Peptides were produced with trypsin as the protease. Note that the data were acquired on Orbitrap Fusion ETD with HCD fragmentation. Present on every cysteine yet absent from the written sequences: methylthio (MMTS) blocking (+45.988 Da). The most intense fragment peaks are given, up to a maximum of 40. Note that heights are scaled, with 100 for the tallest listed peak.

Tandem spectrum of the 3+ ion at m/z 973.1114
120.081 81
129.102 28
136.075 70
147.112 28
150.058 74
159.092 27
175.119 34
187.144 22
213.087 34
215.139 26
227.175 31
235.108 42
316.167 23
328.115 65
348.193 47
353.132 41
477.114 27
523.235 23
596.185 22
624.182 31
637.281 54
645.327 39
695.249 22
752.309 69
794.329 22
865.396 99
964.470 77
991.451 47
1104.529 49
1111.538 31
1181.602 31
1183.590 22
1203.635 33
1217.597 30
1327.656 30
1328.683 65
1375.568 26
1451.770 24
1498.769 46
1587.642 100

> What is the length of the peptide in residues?
Residues: 27.

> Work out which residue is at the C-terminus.
Lysine, written K.

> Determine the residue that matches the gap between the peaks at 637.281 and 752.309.
The residue mass of aspartate (D) is 115.027, which matches the gap of 115.028.

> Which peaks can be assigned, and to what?
* 147.112 = y1
* 353.132 = y3
* 523.235 = y5
* 637.281 = y6
* 752.309 = y7
* 865.396 = y8
* 964.470 = y9
* 1111.538 = y10
* 1375.568 = y12
* 1587.642 = y14
* 794.329 = y14++
* 991.451 = b10
* 1104.529 = b11
* 1217.597 = b12
* 129.102 = y1-H2O
* 213.087 = internal-PD
* 227.175 = internal-LL
* 316.167 = internal-PFA
* 328.115 = internal-PDD
* 477.114 = internal-PDDC
* 624.182 = internal-PDDCF
* 645.327 = internal-PFASEL
* 120.081 = imm F

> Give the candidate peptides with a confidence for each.
VADSSPFASELLIPDDCFVLDNGLCGK (firm)

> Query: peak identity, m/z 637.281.
m/z 637.281 represents y6, namely the last 6 residues (NGLCGK), charge 1+.

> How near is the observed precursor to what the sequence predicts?
By calculation the m/z is 973.1091, which means an error of +2.4 ppm.